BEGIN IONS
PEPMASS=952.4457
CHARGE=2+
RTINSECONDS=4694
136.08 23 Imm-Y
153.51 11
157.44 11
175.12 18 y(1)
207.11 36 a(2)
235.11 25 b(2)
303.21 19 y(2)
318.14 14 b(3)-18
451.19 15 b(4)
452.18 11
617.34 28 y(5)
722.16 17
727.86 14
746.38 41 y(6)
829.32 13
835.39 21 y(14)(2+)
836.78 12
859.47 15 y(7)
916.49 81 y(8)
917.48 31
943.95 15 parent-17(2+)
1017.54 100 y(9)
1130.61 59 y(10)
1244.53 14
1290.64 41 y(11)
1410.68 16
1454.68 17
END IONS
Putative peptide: SFTDYC[Carbamidomethyl]LTGIEANEKR
Conf.: confident
Alternative assignments: none close
Modified residues: carbamidomethylation on C6
Elemental formula: C81H126N22O29S
Monoisotopic mass: 1902.8782 Da
Explained intensity: 77%
Bond coverage: 11 of 15
From protein: Aspartate ammonia-lyase (BATR1942_10070, A0ABM5LYH3)
Protein positions: 385-400
Protein's organism: Bacillus atrophaeus
Neutral mass: 1902.877 Da
Residues whose order the peaks leave open: S1-F2, T3-D4, A12-E14

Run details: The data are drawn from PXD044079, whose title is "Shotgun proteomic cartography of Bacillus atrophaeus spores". Sampled organism(s): Bacillus atrophaeus ATCC 9372. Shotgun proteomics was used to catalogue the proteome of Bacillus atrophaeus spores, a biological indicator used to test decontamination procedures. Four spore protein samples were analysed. Proteins were cut into peptides with trypsin. The peptides were measured on Q Exactive HF.